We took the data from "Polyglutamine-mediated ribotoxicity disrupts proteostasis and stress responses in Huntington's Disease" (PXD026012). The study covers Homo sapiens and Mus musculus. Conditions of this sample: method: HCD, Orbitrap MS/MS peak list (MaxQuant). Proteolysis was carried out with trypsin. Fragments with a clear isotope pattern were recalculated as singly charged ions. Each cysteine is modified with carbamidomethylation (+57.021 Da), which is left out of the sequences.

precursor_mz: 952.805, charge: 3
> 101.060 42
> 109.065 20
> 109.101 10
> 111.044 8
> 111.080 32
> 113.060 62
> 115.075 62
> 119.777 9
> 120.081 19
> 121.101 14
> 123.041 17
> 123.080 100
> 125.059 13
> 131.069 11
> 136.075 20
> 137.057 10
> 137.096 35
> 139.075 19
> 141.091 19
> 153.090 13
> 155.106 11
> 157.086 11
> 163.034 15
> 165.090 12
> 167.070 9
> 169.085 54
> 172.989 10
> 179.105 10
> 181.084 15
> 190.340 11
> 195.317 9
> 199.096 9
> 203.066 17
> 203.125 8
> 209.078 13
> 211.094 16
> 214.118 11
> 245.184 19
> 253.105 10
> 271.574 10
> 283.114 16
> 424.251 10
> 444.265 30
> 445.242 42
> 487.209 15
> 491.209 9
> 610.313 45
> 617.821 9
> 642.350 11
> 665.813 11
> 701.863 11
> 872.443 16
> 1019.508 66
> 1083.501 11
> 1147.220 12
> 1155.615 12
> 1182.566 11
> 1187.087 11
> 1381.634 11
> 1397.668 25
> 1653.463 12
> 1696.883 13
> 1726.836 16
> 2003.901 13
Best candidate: [+43.0058]-TLRDIETFYNTSIEEM[+15.9949]PLNVADLI
ID confidence: very weak
Other contenders: -
Precursor neutral mass: 2855.393 Da
Peak assignments: 245.184 y2+ | 642.350 b5+ | 872.443 b7+ | 1019.508 b8+ | 1182.566 b9+ | 1397.668 b11+ | 1726.836 b14+ | 120.081 immonium F | 136.075 immonium Y